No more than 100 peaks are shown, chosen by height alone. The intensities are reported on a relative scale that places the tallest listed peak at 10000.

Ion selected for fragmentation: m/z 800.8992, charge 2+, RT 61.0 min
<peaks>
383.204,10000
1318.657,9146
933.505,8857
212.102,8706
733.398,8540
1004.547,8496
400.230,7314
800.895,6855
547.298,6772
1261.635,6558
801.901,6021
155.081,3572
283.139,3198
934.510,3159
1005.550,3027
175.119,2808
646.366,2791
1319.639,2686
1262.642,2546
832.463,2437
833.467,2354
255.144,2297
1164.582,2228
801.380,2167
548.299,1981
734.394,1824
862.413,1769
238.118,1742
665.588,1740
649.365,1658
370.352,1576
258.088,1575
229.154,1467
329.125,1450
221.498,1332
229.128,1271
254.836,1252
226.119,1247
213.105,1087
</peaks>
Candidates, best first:
#1 PGGAGPC(cam)ATVSVFPGAR (confident)
Mass error: +0.7 ppm | Taxon: Homo sapiens
Interpreted peaks:
175.119,y1
400.230,y4
547.298,y5
646.366,y6
733.398,y7
832.463,y8
1004.547,y10
1164.582,y11
1261.635,y12
1318.657,y13
155.081,b2
212.102,b3
283.139,b4
229.128,y2-NH3
383.204,y4-NH3
255.144,a4
800.895,p^2
226.119,int(AGP)
258.088,int(PC(cam))
329.125,int(PC(cam)A)
213.105,b3+i
548.299,y5+i
833.467,y8+i
1005.550,y10+i
1262.642,y12+i

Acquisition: The sample derives from Homo sapiens. Ions fragmented via HCD.